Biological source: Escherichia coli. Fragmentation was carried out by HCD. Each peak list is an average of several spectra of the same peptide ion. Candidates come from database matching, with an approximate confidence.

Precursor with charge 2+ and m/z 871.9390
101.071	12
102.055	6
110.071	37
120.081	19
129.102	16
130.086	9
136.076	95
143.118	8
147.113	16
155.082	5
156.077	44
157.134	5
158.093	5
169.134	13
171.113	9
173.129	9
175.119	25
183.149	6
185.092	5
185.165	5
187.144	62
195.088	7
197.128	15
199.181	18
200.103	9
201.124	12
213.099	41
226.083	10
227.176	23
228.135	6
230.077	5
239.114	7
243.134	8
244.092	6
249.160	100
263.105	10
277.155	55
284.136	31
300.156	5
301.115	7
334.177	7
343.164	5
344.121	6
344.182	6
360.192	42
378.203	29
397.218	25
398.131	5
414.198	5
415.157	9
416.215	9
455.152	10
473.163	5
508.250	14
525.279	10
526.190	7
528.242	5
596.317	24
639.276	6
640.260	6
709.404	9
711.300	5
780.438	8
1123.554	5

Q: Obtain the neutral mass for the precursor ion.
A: Evaluating 2 × (m/z − 1.00728) gives 1741.863 Da.

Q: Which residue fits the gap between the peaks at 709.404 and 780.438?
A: Subtraction gives 71.034, which matches the residue mass of alanine (A) (71.037).

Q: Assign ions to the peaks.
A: y1 156.077; y2 213.099; y3 284.136; y4 397.218; y5 525.279; y6 596.317; y7 709.404; y8 780.438; y11 1123.554; b2 277.155; b3 378.203; y2-H2O 195.088; y5-NH3 508.250; b3-H2O 360.192; a2 249.160; int. AQ 200.103; int. EN-H2O 226.083; int. ND 230.077; int. IE 243.134; int. EN 244.092; int. DAL 300.156; int. NDA 301.115; int. NND 344.121; int. TIE 344.182; int. NDAL 414.198; int. NNDA 415.157; int. ENND 473.163; Q immonium 101.071; E immonium 102.055; H immonium 110.071; Y immonium 136.076

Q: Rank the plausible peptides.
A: YITIENNDALAQLAGH
Estimated probability: 0.99
Could also be: -